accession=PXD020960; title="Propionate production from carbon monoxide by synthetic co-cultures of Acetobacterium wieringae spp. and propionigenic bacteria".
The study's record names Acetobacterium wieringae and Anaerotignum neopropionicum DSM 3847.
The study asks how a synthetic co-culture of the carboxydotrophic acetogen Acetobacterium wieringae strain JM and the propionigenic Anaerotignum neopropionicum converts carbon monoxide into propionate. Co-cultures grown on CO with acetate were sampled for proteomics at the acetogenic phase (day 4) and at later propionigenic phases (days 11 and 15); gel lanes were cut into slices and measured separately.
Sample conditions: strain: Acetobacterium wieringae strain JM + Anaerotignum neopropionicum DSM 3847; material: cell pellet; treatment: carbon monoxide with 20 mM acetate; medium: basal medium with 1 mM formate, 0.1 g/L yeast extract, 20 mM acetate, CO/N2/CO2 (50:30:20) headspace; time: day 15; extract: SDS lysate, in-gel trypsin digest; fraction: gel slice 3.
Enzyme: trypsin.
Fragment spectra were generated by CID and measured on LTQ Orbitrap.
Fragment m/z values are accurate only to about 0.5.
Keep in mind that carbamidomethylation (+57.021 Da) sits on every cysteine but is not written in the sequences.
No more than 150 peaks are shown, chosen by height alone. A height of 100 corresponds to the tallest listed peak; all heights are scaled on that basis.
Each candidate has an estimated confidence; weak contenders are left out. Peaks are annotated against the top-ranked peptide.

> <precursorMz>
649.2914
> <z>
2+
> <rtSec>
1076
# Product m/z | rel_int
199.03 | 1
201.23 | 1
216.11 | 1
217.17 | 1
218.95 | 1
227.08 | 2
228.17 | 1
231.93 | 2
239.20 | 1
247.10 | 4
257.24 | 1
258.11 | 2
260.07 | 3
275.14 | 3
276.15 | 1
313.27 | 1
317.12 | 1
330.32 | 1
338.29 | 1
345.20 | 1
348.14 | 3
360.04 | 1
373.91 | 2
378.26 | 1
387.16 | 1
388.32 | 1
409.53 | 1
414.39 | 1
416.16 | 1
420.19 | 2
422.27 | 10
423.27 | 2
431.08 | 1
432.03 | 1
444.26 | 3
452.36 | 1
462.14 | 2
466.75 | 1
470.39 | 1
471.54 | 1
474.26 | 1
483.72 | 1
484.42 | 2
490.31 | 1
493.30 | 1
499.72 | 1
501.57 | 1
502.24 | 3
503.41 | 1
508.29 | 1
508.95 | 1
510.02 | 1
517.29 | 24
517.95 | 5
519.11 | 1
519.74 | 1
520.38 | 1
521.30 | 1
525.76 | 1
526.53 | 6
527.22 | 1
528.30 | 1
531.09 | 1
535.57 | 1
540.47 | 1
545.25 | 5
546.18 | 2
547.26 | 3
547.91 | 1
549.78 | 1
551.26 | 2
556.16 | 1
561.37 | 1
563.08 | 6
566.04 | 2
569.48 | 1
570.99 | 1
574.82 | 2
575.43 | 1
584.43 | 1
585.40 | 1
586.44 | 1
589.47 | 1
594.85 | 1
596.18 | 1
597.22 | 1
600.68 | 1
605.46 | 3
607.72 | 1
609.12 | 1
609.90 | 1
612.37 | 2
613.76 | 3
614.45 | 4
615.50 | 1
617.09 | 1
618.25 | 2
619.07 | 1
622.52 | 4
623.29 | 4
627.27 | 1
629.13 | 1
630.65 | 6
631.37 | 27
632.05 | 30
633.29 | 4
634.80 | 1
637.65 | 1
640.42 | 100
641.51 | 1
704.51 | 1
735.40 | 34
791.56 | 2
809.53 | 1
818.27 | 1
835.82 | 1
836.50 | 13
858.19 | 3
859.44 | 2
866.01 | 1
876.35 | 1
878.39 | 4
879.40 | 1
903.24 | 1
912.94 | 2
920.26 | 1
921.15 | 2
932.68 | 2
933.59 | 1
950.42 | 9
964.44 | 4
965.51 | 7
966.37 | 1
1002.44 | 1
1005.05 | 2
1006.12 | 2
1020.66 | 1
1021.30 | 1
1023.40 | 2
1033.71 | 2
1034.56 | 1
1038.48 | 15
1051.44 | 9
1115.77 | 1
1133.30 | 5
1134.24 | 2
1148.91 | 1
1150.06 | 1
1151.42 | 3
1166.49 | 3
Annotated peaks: 247.10 b2; 275.14 y2; 348.14 b3; 422.27 y3; 423.27 y3 13C; 444.26 b4-H2O; 462.14 b4; 517.29 y9-H2O++; 545.25 b5-H2O; 563.08 b5; 631.37 y5-NH3; 640.42 precursor-H2O++; 735.40 y6; 836.50 y7; 950.42 y8; 1023.40 b9; 1051.44 y9; 1151.42 b10; 1166.49 y10
Peptide call: MDTNTSPEFQK
ID confidence: very high
Alternatives: nothing close
Modified residues: none
Molecular formula: C54H84N14O21S
Share of listed intensity explained: 53%
Cleavages seen: 8 of 10
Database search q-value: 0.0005
From protein: Anti-sigma factor antagonist (btrV, A0A1F2PGQ3)